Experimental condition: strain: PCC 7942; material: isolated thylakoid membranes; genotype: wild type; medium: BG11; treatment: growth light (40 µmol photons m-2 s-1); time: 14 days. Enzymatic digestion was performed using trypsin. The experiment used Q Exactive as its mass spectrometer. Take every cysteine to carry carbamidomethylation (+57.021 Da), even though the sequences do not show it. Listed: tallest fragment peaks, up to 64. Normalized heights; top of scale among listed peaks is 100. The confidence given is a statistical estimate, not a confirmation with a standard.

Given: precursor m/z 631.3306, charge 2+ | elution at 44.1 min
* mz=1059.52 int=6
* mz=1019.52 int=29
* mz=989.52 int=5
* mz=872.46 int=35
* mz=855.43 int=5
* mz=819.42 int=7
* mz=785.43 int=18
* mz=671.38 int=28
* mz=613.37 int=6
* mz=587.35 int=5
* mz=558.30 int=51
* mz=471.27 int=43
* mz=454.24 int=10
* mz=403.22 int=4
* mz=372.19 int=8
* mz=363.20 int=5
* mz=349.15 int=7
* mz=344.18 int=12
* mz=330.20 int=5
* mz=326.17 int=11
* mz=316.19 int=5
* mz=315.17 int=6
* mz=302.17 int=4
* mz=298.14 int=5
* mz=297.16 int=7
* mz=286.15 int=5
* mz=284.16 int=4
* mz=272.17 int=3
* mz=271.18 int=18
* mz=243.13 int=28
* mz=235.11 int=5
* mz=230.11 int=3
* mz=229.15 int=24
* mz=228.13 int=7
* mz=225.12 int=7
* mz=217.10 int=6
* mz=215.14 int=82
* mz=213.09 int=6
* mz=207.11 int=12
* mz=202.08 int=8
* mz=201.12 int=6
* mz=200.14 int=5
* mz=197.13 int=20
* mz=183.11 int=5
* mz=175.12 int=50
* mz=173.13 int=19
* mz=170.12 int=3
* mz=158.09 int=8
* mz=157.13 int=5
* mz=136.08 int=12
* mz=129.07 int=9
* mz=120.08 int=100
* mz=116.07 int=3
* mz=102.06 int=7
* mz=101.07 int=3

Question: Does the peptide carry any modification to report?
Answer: None to report.

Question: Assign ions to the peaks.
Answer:
y1 +R: 175.12
y4 +PAQ: 471.27
y5 +S: 558.30
y6 +L: 671.38
y7 +N: 785.43
y8 +S: 872.46
y9 +F: 1019.52
b2 +EI: 243.13
y1-NH3: 158.09
y2-NH3: 286.15
y4-NH3: 454.24
y8-NH3: 855.43
b2-H2O: 225.12
b3-H2O: 372.19
a1: 102.06
a2: 215.14
internal LS-CO: 173.13
internal LS-H2O: 183.11
internal NL-CO: 200.14
internal LS: 201.12
internal SN: 202.08
internal FS-CO: 207.11
internal FS-H2O: 217.10
internal NL: 228.13
internal FS: 235.11
internal PAQ: 297.16
internal SNL: 315.17
internal FSN: 349.15
imm. Q: 101.07
imm. F: 120.08

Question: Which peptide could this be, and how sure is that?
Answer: {"EIFSNLSPAQR": "99%"}